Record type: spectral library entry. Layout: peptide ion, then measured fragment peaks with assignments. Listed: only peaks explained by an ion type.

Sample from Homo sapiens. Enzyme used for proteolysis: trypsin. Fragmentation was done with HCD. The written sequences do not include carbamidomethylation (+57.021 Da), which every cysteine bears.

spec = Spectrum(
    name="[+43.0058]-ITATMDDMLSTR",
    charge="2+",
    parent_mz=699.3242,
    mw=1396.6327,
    mz=[129.102,157.097,173.092,175.119,240.134,256.129,258.144,258.156,274.140,276.167,311.172,412.217,476.284,607.323,722.353,819.367,837.379,968.417,1051.457,1069.459,1140.502,1241.552],
    intensity=[77,33,23,30,62,16,28,100,8,16,22,8,8,26,22,11,25,21,24,30,13,22],
    annotation=["a(1)+","b(1)+","internal TA","y(1)+","b(2)-H2O+","internal TAT-H2O","b(2)+","y(2)-H2O+","internal TAT","y(2)+","b(3)-H2O+","b(4)-H2O+","y(4)+","y(5)+","y(6)+","y(7)-H2O+","y(7)+","y(8)+","y(9)-H2O+","y(9)+","y(10)+","y(11)+"]
)
Match probability: 99%

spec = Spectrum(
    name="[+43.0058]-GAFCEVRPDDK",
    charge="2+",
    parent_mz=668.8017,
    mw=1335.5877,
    mz=[120.081,129.102,130.086,133.043,144.077,147.113,172.072,244.130,245.114,262.086,262.140,280.112,290.081,291.145,308.107,319.140,328.114,369.189,371.136,377.166,379.144,385.219,389.148,437.148,456.208,468.257,474.220,479.171,509.735,545.251,583.269,612.309,613.293,618.787,630.321,660.288,729.390,835.388,840.421,858.432,863.385,1000.455,1001.436,1018.462,1058.437,1075.458,1165.530,1190.489,1191.484],
    intensity=[72,36,26,17,9,59,33,5,5,4,64,4,13,14,11,30,8,4,4,4,3,4,4,8,13,6,25,4,30,6,26,4,5,8,38,4,48,3,12,57,12,9,8,100,10,18,21,5,6],
    annotation=["imm. F","y(1)-H2O+","y(1)-NH3+","imm. C(cam)","a(2)+","y(1)+","b(2)+","y(2)-H2O+","y(2)-NH3+","internal CE-CO","y(2)+","internal FC-CO","internal CE","a(3)+","internal FC","b(3)+","internal PDD","internal RPD","internal CEV-H2O","y(3)+","internal AFC","internal EVR","internal CEV","internal FCE","y(4)-H2O+","internal VRPD","y(4)+","b(4)+","y(8)++","internal CEVR","y(9)++","y(5)-H2O+","y(5)-NH3+","y(10)++","y(5)+","precursor-NH3++","y(6)+","a(7)+","y(7)-H2O+","y(7)+","b(7)+","y(8)-H2O+","y(8)-NH3+","y(8)+","b(9)-NH3+","b(9)+","y(9)+","b(10)+","b(10)+ isotope"]
)
Match probability: 99%

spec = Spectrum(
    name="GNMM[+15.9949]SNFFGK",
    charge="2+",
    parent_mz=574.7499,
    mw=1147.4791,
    mz=[120.082,129.103,130.087,147.114,155.046,172.072,186.125,187.108,202.083,204.135,279.084,286.087,303.114,349.155,351.204,457.219,489.219,498.275,612.320,681.337,699.346,781.266,782.386,846.381,913.433,977.434],
    intensity=[18,33,7,23,20,84,8,4,4,100,7,56,23,8,64,5,24,42,24,19,98,6,29,62,7,21],
    annotation=["imm. F","y(1)-H2O+","y(1)-NH3+","y(1)+","b(2)-NH3+","b(2)+","y(2)-H2O+","y(2)-NH3+","internal SN","y(2)+","internal MM[+15.9949]","b(3)-NH3+","b(3)+","internal SNF","y(3)+","y(8)-CH4SO++","y(8)++","y(4)+","y(5)+","y(6)-H2O+","y(6)+","b(7)-NH3+","y(7)-CH4SO+","y(7)+","y(8)-CH4SO+","y(8)+"]
)
Match probability: 99%

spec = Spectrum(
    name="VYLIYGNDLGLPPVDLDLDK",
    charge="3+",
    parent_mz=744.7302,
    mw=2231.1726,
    mz=[129.102,130.086,136.076,147.113,169.133,195.113,197.128,199.180,201.123,211.144,227.175,229.118,235.144,249.159,262.139,263.139,277.154,286.139,287.099,294.181,312.155,334.175,335.135,343.161,344.145,375.224,376.223,390.237,400.182,409.208,450.161,457.744,461.312,489.307,490.250,506.271,522.292,540.264,603.335,637.319,652.371,718.362,817.428,914.482,921.439,938.461,993.529,1011.535,1090.559,1091.548,1108.568,1124.621,1181.639],
    intensity=[7,5,22,12,5,2,2,3,3,1,3,3,22,2,7,32,4,1,2,3,5,1,3,1,2,9,26,4,1,9,11,16,2,8,4,69,4,5,10,17,3,12,6,40,1,8,6,100,1,4,7,3,8],
    annotation=["y(1)-H2O+","y(1)-NH3+","imm. Y","y(1)+","internal PV-CO","internal PP","internal PV","internal LI-CO","internal DL-CO","internal LP","internal LI","internal DL","a(2)+","internal YL-CO","y(2)+","b(2)+","internal YL","internal DLG","internal GND","internal PPV","internal PVD","internal IYG","internal YGN","internal NDL","internal DLD","y(3)+","b(3)+","internal YLI","internal GNDL","internal PPVD","internal YGND","y(8)++","a(4)+","b(4)+","y(4)+","y(9)++","internal PPVDL","internal PVDLD","y(5)+","internal PPVDLD","b(5)+","y(6)+","y(7)+","y(8)+","b(8)-NH3+","b(8)+","y(9)-H2O+","y(9)+","b(10)-H2O+","b(10)-NH3+","b(10)+","y(10)+","y(11)+"]
)
Match probability: 99%

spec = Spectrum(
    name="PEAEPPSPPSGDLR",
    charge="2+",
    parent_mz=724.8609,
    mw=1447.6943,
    mz=[175.121,185.094,195.115,199.110,201.090,227.106,270.148,282.148,288.207,298.144,312.122,330.133,371.204,399.192,409.177,427.188,454.198,463.245,496.246,511.774,524.242,644.345,708.328,741.399,828.433,925.486,1004.528,1005.515,1022.539,1133.575,1151.585,1161.517,1222.623,1351.661,1352.670],
    intensity=[3,2,2,18,3,35,1,5,39,32,2,2,3,13,2,43,3,2,2,35,7,5,7,25,6,29,2,3,100,1,5,3,11,2,2],
    annotation=["y(1)+","internal PS","internal PP","a(2)+","internal EA","b(2)+","a(3)+","internal PPS","y(2)+","b(3)+","internal EAE-H2O","internal EAE","y(7)++","a(4)+","b(4)-H2O+","b(4)+","internal PPSGD","y(9)++","a(5)+","y(10)++","b(5)+","y(6)+","b(7)+","y(7)+","y(8)+","y(9)+","y(10)-H2O+","y(10)-NH3+","y(10)+","y(11)-H2O+","y(11)+","b(12)+","y(12)+","y(13)+","y(13)+ isotope"]
)
Match probability: 99%